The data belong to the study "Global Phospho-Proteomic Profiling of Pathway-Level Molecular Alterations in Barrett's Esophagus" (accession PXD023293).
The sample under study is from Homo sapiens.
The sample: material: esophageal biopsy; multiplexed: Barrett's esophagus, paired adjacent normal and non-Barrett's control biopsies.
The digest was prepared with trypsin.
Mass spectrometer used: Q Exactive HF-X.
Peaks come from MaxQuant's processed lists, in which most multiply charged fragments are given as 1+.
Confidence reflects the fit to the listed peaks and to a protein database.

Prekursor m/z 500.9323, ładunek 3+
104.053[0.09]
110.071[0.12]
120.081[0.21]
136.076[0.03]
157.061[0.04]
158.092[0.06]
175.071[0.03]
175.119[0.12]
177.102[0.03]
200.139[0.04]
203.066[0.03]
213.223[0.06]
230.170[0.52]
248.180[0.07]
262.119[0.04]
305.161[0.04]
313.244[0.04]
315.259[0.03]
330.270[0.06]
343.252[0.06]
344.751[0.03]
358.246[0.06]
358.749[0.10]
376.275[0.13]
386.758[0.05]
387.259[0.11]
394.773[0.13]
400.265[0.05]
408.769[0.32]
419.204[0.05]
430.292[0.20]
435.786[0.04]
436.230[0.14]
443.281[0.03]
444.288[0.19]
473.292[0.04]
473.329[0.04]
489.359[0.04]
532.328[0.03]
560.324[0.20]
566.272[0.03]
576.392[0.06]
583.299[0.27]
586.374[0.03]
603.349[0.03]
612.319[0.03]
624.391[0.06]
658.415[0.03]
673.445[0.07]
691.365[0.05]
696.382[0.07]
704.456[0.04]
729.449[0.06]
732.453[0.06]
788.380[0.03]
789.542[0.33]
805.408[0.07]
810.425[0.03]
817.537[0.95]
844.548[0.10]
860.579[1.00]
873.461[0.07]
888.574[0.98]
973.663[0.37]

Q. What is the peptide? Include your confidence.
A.
1. SDK[TMT6plex]MNIFGGFR: high, 99%

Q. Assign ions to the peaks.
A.
104.05  imm M
120.08  imm F
158.09  y1-17
175.07  a2
175.12  y1
203.07  b2
230.17  cleaved tag
305.16  y2-17
419.20  y4-17
436.23  y4
532.33  a3
560.32  b3
566.27  y5-17
583.30  y5
691.37  b4
696.38  y6
788.38  b5-17
805.41  b5
810.43  y7

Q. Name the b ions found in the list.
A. b2, b3, b4 and b5.